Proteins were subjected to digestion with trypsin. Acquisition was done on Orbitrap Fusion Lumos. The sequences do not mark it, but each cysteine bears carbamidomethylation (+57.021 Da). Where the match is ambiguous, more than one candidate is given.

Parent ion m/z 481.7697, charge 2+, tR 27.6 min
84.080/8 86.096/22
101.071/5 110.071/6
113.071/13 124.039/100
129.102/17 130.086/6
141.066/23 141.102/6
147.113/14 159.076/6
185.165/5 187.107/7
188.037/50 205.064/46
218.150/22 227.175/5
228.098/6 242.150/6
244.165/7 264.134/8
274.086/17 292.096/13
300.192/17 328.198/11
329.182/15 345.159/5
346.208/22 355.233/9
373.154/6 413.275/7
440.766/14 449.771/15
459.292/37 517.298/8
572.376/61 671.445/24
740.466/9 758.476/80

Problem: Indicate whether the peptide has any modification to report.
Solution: Affirmative: oxidation on M2.

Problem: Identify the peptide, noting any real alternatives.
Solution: GM(ox)SVLLQAK - confident

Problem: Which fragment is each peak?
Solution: 84.080 is Imm-K-NH3, 86.096 is Imm-L/I, 101.071 is Imm-Q, 129.102 is y1-H2O+, 130.086 is y1-NH3+, 141.066 is b2-CH4SO+, 147.113 is y1+, 187.107 is int SV, 205.064 is b2+, 218.150 is y2+, 227.175 is int LL, 228.098 is b3-CH4SO+, 242.150 is int LQ, 274.086 is b3-H2O+, 292.096 is b3+, 300.192 is int SVL, 328.198 is y3-H2O+, 329.182 is y3-NH3+, 346.208 is y3+, 355.233 is int LLQ, 373.154 is b4-H2O+, 413.275 is int SVLL, 449.771 is precursor-CH4SO++, 459.292 is y4+, 572.376 is y5+, 671.445 is y6+, 740.466 is y7-H2O+, 758.476 is y7+

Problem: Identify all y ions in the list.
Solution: y1, y2, y3, y4, y5, y6 and y7.

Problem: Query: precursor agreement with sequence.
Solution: Calc. m/z 481.7706, error -1.9 ppm.